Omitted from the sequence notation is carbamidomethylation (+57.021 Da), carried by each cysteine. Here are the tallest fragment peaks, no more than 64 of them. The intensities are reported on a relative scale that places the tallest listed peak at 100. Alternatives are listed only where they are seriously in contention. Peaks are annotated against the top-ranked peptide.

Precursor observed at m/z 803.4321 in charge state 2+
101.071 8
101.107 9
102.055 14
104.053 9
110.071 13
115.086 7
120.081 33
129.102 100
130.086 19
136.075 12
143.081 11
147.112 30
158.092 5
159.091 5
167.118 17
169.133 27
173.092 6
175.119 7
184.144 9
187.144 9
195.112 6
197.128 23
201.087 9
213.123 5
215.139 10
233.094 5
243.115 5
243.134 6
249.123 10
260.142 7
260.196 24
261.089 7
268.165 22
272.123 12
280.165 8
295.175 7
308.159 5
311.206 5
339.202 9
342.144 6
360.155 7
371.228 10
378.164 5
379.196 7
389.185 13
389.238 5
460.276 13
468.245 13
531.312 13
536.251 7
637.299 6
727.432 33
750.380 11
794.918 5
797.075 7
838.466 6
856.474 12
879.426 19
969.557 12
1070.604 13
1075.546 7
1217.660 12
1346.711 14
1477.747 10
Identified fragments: 147.112 [y1+] | 260.196 [y2+] | 389.238 [y3+] | 460.276 [y4+] | 531.312 [y5+] | 727.432 [y7+] | 856.474 [y8+] | 969.557 [y9+] | 1070.604 [y10+] | 1346.711 [y12+] | 1477.747 [y13+] | 260.142 [b2+] | 389.185 [b3+] | 536.251 [b4+] | 637.299 [b5+] | 750.380 [b6+] | 879.426 [b7+] | 1075.546 [b9+] | 129.102 [y1-H2O+] | 130.086 [y1-NH3+] | 371.228 [y3-H2O+] | 838.466 [y8-H2O+] | 243.115 [b2-NH3+] | 101.107 [a1+] | 794.918 [prec-NH3++] | 115.086 [internal-AA-CO] | 143.081 [internal-AA] | 169.133 [internal-PV-CO] | 173.092 [internal-AE-CO] | 187.144 [internal-TL-CO] | 197.128 [internal-PV] | 201.087 [internal-AE] | 215.139 [internal-TL] | 233.094 [internal-ME-CO] | 243.134 [internal-LE] | 249.123 [internal-FT] | 261.089 [internal-ME] | 268.165 [internal-PVA] | 272.123 [internal-AAE] | 339.202 [internal-PVAA] | 360.155 [internal-EFT-H2O] | 378.164 [internal-EFT] | 468.245 [internal-PVAAE] | 102.055 [immonium E] | 104.053 [immonium M] | 120.081 [immonium F]
Top candidate: KMEFTLEPVAAELK
Conf.: 0.99
Next best: none in contention
Molecular formula: C73H120N16O22S; Theoretical neutral mass: 1604.8484 Da; Error: +0.8 ppm; Share of listed intensity explained: 82%; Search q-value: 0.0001; Protein: Phosphoglycerate kinase (bma-pgk-1, A0A0H5S3P5); Location: 71-84; Protein's organism: Brugia malayi

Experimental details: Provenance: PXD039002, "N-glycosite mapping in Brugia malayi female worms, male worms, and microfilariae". Taxonomy: Brugia malayi. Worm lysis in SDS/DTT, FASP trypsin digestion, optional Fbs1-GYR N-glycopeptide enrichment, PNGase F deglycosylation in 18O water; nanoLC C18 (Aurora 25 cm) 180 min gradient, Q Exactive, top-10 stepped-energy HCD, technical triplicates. Proteins were subjected to digestion with trypsin. MS used: Q Exactive.